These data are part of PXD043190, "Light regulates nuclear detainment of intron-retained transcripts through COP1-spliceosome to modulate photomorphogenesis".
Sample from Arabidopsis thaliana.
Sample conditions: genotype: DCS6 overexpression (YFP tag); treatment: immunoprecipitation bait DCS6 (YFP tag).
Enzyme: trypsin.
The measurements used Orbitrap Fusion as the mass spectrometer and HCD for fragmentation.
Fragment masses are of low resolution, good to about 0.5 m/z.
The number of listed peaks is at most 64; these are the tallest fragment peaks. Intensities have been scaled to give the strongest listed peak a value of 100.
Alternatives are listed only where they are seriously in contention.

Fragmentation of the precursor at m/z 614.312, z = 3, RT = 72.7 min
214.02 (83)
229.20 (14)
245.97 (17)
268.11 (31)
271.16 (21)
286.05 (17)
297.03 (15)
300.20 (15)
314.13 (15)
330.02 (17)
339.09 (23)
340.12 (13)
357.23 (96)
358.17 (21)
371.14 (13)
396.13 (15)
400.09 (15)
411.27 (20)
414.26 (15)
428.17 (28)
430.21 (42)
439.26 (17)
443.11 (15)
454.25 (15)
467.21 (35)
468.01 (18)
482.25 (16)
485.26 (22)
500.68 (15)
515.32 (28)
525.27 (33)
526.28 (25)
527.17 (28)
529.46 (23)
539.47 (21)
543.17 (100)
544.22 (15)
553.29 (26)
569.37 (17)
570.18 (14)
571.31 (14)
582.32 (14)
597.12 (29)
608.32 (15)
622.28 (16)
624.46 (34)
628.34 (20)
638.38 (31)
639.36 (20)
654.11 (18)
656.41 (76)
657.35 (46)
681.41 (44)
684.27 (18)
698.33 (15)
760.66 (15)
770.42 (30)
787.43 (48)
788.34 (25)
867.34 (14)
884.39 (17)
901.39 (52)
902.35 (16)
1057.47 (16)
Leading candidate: NVTDLIMNVGAGGGGGAPVAA
Est. probability: 0.99
Modified residues: none
Chemical formula: C77H129N23O27S
Intensity explained: 49%
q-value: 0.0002
Peak assignments:
214.02 b2+
357.23 y4+
358.17 y4+ isotope
428.17 y5+
430.21 b4+
467.21 y6-H2O+
485.26 y6+
525.27 b5-H2O+ or y7-NH3+
529.46 b10++
543.17 b5+
544.22 b5+ isotope
608.32 precursor-H2O+++
638.38 y9-H2O+ or b6-H2O+
656.41 y9+ or b6+
770.42 b7-NH3+
787.43 b7+
788.34 b7+ isotope
884.39 b8-NH3+
901.39 b8+
902.35 b8+ isotope
1057.47 b10+